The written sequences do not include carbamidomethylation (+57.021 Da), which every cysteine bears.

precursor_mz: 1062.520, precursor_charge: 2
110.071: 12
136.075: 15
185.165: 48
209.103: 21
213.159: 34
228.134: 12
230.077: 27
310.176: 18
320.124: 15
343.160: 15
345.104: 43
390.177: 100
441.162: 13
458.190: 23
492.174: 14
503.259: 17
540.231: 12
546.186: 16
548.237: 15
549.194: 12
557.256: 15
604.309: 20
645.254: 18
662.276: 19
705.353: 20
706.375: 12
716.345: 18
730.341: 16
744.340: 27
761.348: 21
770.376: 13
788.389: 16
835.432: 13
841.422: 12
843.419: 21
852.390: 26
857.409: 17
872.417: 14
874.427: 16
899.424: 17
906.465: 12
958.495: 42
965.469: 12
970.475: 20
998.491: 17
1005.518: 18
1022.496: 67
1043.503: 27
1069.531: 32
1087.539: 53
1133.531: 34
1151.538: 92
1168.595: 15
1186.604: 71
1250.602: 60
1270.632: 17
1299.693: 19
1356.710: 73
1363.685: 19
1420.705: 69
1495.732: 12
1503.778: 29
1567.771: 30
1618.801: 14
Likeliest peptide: VLNDDFGLVEGLM[Oxidation]TTIHAY
Probability: 0.99
Termini: one end was not made by the enzyme
Peak identities:
110.071: 12 (imm H)
136.075: 15 (imm Y)
185.165: 48 (a2)
209.103: 21 (internal HA)
213.159: 34 (b2)
228.134: 12 (internal LN)
230.077: 27 (internal ND)
310.176: 18 (b3-NH3)
320.124: 15 (internal DFG)
343.160: 15 (internal LND)
345.104: 43 (internal NDD)
390.177: 100 (y3)
441.162: 13 (?)
458.190: 23 (internal LNDD)
492.174: 14 (internal NDDF)
503.259: 17 (y4)
540.231: 12 (b5-NH3)
546.186: 16 (?)
548.237: 15 (?)
549.194: 12 (?)
557.256: 15 (b5)
604.309: 20 (y5)
645.254: 18 (?)
662.276: 19 (?)
705.353: 20 (y6)
706.375: 12 (?)
716.345: 18 (?)
730.341: 16 (?)
744.340: 27 (?)
761.348: 21 (b7)
770.376: 13 (?)
788.389: 16 (y7-CH4SO)
835.432: 13 (?)
841.422: 12 (?)
843.419: 21 (?)
852.390: 26 (y7)
857.409: 17 (b8-NH3)
872.417: 14 (?)
874.427: 16 (b8)
899.424: 17 (y16^2)
906.465: 12 (?)
958.495: 42 (y9-CH4SO)
965.469: 12 (y8)
970.475: 20 (?)
998.491: 17 (?)
1005.518: 18 (?)
1022.496: 67 (y9)
1043.503: 27 (?)
1069.531: 32 (?)
1087.539: 53 (y10-CH4SO)
1133.531: 34 (y10-H2O)
1151.538: 92 (y10)
1168.595: 15 (?)
1186.604: 71 (y11-CH4SO)
1250.602: 60 (y11)
1270.632: 17 (?)
1299.693: 19 (y12-CH4SO)
1356.710: 73 (y13-CH4SO)
1363.685: 19 (y12)
1420.705: 69 (y13)
1495.732: 12 (?)
1503.778: 29 (y14-CH4SO)
1567.771: 30 (y14)
1618.801: 14 (y15-CH4SO)

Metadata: The biological source of the sample is Staphylococcus aureus. Digestion: trypsin. Instrument for these spectra: Orbitrap Fusion Lumos.